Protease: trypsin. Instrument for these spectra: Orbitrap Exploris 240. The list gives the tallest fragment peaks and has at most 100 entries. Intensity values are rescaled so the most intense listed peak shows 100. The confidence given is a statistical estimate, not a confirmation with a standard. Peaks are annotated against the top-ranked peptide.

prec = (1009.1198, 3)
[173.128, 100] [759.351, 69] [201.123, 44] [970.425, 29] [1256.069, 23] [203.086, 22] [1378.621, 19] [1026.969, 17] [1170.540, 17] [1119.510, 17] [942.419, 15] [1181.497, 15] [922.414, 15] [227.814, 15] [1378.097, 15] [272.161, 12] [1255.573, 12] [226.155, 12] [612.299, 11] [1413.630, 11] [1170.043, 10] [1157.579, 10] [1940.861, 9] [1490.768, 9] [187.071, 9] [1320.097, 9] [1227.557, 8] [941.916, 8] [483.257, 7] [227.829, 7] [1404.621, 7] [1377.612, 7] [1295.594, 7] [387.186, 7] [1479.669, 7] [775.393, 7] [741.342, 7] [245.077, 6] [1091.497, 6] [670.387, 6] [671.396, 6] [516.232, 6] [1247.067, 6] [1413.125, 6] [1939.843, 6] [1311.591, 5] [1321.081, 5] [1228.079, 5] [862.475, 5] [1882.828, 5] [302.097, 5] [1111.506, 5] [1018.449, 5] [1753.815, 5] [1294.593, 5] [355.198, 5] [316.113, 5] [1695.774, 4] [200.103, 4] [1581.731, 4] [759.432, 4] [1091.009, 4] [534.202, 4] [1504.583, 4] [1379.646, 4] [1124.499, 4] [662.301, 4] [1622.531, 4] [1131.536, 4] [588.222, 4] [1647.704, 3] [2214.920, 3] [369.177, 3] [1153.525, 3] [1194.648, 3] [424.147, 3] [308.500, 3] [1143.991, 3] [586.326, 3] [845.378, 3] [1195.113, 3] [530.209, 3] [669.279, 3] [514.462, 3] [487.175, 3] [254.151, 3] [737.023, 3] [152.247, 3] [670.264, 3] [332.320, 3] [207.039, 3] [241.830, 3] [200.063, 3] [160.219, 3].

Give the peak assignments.
173.128 (a2); 187.071 (internal AD); 201.123 (b2); 226.155 (internal PK); 245.077 (internal DE); 254.151 (b3-H2O); 272.161 (b3); 302.097 (internal DEG); 316.113 (internal ADE); 355.198 (internal PKE); 369.177 (b4-H2O); 387.186 (b4); 483.257 (internal PKEGA); 516.232 (b5); 534.202 (y5); 612.299 (internal PKEGAE); 662.301 (y6); 669.279 (b7-H2O); 670.264 (b7-NH3); 741.342 (y7-H2O); 759.351 (y7); 845.378 (b9); 922.414 (y8); 941.916 (y15++); 942.419 (y25+++); 970.425 (y16++); 1018.449 (y17-NH3++); 1026.969 (y17++); 1091.009 (y18++); 1119.510 (y19++); 1170.043 (y20++); 1170.540 (y20++ M+1); 1247.067 (y22-NH3++); 1255.573 (y22++); 1256.069 (y22++ M+1); 1311.591 (y23-NH3++); 1320.097 (y23++); 1377.612 (y24++); 1378.621 (y11); 1404.621 (y25-NH3++); 1413.125 (y25++); 1413.630 (y25++ M+1); 1647.704 (b16); 1882.828 (y15); 1939.843 (y16); 1940.861 (y16 M+1)

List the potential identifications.
SLADEGNTGQLGPEYDRNWYPKEGAEE
Posterior probability: 99%